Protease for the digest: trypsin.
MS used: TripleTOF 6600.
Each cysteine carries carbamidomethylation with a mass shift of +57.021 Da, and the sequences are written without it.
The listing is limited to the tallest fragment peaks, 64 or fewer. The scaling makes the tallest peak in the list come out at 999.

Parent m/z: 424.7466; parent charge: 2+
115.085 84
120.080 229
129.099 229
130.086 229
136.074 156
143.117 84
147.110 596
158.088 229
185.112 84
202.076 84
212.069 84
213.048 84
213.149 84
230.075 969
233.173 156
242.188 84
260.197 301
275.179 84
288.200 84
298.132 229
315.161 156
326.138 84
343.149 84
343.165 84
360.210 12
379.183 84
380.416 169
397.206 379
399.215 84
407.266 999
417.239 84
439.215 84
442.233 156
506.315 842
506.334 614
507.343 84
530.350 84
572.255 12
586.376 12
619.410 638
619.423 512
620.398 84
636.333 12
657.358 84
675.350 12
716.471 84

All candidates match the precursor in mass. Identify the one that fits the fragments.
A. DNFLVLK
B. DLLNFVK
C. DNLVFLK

C. Count the b and y ions that match: 4 for A, 2 for B and 8 for C.

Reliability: 99%
Marked peaks: {"imm(F)": 120.080, "y(1)-H2O": 129.099, "y(1)-NH3": 130.086, "y(1)": 147.110, "a(2)": 202.076, "b(2)-H2O": 212.069, "b(2)-NH3": 213.048, "b(2)": 230.075, "y(2)-H2O": 242.188, "y(2)": 260.197, "a(3)": 315.161, "b(3)-NH3": 326.138, "b(3)": 343.165, "y(3)": 407.266, "b(4)": 442.233, "y(4)": 506.334, "y(4) iso1": 507.343, "b(5)-NH3": 572.255, "y(5)": 619.423}